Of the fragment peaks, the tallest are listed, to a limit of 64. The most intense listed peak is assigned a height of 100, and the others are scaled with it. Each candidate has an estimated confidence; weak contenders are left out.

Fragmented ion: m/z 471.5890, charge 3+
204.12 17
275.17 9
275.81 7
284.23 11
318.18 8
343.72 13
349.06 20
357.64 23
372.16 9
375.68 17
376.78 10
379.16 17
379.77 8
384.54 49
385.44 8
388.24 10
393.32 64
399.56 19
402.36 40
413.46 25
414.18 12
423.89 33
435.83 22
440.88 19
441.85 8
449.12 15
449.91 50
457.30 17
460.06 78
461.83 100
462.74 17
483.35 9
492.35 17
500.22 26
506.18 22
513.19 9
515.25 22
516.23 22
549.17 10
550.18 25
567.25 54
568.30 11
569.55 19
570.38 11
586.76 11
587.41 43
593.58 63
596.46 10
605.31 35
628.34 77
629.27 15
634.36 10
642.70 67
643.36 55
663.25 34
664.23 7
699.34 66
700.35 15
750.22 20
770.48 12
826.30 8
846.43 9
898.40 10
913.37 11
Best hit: KTAAQYYAQLAGK, very strong, 99%
Formula: C64H101N17O19
Error: -0.6 ppm
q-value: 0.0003
Source protein: glycine--tRNA ligase (Amuc_1774, B2UMN6)
Residues: 150-162
Observed mass: 1411.745 Da
Residues the ladder does not order: T2-A4, G12-K13
Fragment matches: y2+ = 204.12; y3+ = 275.17; b4+ = 372.16; y7++ = 375.68; y4+ = 388.24; b7++ = 414.18; b8++ = 449.12; y8++ = 457.30; b5+ = 500.22; b9++ = 513.19; y5+ = 516.23; y6+ = 587.41; b11++ = 605.31; y12++ = 642.70; b6+ = 663.25; b6+ iso1 = 664.23; b7+ = 826.30; y8+ = 913.37

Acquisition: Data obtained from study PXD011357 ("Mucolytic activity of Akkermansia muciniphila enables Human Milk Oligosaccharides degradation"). Organism: Akkermansia muciniphila ATCC BAA-835. Sample details: strain: Muc T (ATCC BAA-835); material: cells; genotype: wild type; medium: basal medium with 0.5% purified mucin; time: 15 h. The peptides result from digestion with trypsin. Instrument used: LTQ Orbitrap. Fragmentation used: CID. Low-resolution MS/MS; allow 0.5 m/z on fragment masses.